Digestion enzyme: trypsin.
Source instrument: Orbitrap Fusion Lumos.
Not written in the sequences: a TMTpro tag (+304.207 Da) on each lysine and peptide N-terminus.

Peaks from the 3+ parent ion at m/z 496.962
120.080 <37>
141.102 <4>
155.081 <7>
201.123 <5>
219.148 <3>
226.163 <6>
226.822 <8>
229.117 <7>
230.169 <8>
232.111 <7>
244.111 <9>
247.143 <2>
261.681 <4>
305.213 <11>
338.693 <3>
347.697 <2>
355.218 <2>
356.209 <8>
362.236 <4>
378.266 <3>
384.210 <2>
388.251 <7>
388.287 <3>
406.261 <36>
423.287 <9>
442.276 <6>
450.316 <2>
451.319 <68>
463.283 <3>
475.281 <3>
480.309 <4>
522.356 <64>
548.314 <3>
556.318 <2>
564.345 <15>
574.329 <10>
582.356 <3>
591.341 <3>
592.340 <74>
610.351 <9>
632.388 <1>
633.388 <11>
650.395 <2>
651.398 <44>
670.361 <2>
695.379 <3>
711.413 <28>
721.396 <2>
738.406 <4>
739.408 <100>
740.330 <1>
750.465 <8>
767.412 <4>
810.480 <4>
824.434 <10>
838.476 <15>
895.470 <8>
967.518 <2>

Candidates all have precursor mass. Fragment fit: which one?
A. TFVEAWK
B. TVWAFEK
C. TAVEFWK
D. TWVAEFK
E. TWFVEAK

Which one? E, TWFVEAK.

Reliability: 99%
Ions assigned: [(120.08, "F immonium"), (201.12, "internal-VE-CO"), (219.15, "internal-FV-CO"), (226.16, "y(1)²⁺"), (229.12, "internal-VE"), (247.14, "internal-FV"), (261.68, "y(2)²⁺"), (305.21, "cleaved tag"), (378.27, "a(1)"), (406.26, "b(1)"), (451.32, "y(1)"), (522.36, "y(2)"), (564.35, "a(2)"), (574.33, "b(2)-H2O"), (592.34, "b(2)"), (633.39, "y(3)-H2O"), (651.40, "y(3)"), (711.41, "a(3)"), (721.40, "b(3)-H2O"), (739.41, "b(3)"), (750.47, "y(4)"), (810.48, "a(4)"), (838.48, "b(4)"), (967.52, "b(5)")]